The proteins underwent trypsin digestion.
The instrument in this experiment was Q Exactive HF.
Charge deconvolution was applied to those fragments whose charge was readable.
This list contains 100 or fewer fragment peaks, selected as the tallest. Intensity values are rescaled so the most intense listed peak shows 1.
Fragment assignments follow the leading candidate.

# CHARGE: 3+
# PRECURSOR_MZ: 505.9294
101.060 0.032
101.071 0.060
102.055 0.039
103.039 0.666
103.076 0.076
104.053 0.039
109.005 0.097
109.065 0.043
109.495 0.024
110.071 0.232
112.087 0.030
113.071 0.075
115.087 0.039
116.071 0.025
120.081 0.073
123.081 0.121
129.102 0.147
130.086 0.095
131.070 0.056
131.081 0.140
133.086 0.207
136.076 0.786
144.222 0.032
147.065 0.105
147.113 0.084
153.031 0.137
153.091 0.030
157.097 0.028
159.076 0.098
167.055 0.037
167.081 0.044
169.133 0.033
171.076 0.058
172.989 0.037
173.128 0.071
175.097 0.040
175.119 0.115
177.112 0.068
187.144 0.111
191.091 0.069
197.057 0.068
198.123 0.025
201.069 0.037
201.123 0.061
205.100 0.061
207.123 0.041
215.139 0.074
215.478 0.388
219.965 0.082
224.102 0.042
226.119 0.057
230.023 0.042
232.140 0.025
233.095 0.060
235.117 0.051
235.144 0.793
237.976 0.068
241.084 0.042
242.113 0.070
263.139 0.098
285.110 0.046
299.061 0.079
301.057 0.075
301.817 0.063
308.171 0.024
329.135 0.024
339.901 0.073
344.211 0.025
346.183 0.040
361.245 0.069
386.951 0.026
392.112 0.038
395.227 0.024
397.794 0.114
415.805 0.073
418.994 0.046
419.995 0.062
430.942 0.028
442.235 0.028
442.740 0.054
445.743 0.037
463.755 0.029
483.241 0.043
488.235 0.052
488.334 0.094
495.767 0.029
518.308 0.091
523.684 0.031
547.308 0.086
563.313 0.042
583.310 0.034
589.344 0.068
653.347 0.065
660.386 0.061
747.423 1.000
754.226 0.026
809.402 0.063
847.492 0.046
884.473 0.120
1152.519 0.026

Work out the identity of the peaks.
y1 175.119
y4 518.308
y5 589.344
y6 660.386
y8 884.473
y8^2 442.740
y11^2 563.313
b2 159.076
b3-H2O 242.113
a2 131.081
int GLH 308.171
imm M 104.053
imm H 110.071
imm R-NH3 112.087
imm F 120.081

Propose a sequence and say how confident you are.
ASTMAGLHSAAPFVR
Probability correct: 99%